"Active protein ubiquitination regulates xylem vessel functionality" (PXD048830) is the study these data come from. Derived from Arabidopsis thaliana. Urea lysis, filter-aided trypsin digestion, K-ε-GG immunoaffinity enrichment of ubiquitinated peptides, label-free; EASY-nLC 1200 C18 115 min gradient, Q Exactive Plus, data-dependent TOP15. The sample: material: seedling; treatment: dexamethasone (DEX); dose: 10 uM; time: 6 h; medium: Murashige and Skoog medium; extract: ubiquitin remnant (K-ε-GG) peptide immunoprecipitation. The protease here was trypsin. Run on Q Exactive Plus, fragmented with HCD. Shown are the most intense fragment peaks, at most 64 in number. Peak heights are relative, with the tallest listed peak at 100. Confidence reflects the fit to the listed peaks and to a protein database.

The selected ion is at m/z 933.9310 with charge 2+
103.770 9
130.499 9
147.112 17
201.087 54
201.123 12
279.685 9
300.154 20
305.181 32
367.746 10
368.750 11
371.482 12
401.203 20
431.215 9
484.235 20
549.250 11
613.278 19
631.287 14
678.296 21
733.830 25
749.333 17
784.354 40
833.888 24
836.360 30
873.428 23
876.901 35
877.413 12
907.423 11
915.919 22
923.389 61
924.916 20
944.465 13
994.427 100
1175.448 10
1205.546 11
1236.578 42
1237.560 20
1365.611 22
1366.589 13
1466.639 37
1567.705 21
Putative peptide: AEVTTEK(+114.04)ASSAEEDGTK (99%)
Precursor mass error: -0.9 ppm; Share of listed intensity explained: 79%; Bond coverage: 13 of 16; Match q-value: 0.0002; Residues the ladder does not order: A1-E2, E13-D14, G15-T16
Peak identities: 147.112: y1, 201.087: b2, 201.123: int. VT, 300.154: b3, 305.181: y3, 401.203: b4, 431.215: int. EVTT, 484.235: b5-18, 549.250: y5, 613.278: b6-18, 631.287: b6, 678.296: y6, 733.830: y13(2+), 749.333: y7, 784.354: y14(2+), 833.888: y15(2+), 836.360: y8, 873.428: b7, 923.389: y9, 924.916: parent-18(2+), 944.465: b8, 994.427: y10, 1236.578: y11, 1365.611: y12, 1466.639: y13, 1567.705: y14